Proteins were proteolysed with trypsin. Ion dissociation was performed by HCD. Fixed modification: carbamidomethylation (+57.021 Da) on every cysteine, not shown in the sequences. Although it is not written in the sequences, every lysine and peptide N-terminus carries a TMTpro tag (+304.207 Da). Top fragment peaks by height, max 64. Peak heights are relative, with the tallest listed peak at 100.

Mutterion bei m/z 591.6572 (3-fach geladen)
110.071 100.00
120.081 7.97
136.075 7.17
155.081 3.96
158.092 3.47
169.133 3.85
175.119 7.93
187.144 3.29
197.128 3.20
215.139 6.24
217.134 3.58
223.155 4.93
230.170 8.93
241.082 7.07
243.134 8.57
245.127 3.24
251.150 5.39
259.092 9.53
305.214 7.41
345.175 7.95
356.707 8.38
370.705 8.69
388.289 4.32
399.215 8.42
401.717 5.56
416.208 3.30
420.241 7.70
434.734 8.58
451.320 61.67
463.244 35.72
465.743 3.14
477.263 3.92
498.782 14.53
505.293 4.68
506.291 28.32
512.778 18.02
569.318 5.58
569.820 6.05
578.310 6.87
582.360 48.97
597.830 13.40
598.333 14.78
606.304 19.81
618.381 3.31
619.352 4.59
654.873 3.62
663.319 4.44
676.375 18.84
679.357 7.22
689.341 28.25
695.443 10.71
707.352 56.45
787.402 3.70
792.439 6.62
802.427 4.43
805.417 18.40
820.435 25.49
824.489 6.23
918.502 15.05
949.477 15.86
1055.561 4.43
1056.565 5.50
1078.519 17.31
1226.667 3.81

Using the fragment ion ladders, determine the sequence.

The uncharged mass of the precursor at m/z 591.6572 (3+) is 1771.950 Da.

y ladder as read from the C-terminus, with water plus a proton (19.018) as the base:
y1 451.320: +432.302 = K(+304.21)
y2 582.360: +131.040 = M
y3 695.443: +113.083 = L/I
y4 824.489: +129.046 = E
Spacing between the final y ion and MH+: 948.47 = a stretch that the mass alone does not identify

With a proton (1.007) as the starting point, the b ladder from the N-terminus reads:
b1 420.241: +419.234 = D with the terminal +304.21
b2 477.263: +57.022 = G
b3 606.304: +129.041 = E
b4 707.352: +101.048 = T
b5 820.435: +113.083 = L/I
b6 949.477: +129.042 = E
b7 1078.519: +129.042 = E
Between the last b ion and the whole peptide (MH+ - H2O): 676.43 = a stretch that the mass alone does not identify

The peptide DGETLEELMK is the match, with a theoretical mass of 1771.952 Da. The ladders do not distinguish L from I.

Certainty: almost certain, 99%
Ion assignments:
305.21 → whole tag
420.24 → b1+
451.32 → y1+
477.26 → b2+
578.31 → a3+
582.36 → y2+
606.30 → b3+
679.36 → a4+
689.34 → b4-H2O+
695.44 → y3+
707.35 → b4+
792.44 → a5+
802.43 → b5-H2O+
820.44 → b5+
824.49 → y4+
949.48 → b6+
1078.52 → b7+
Likely co-fragmented peptide: SGGPHGAGVLGLHLEGPFISR, 4+, precursor 591.33. Ions: y1+ 175.12, b3+ 506.29, y5+ 619.35, y6+ 676.38, y7+ 805.42, y8+ 918.50, y9+ 1055.56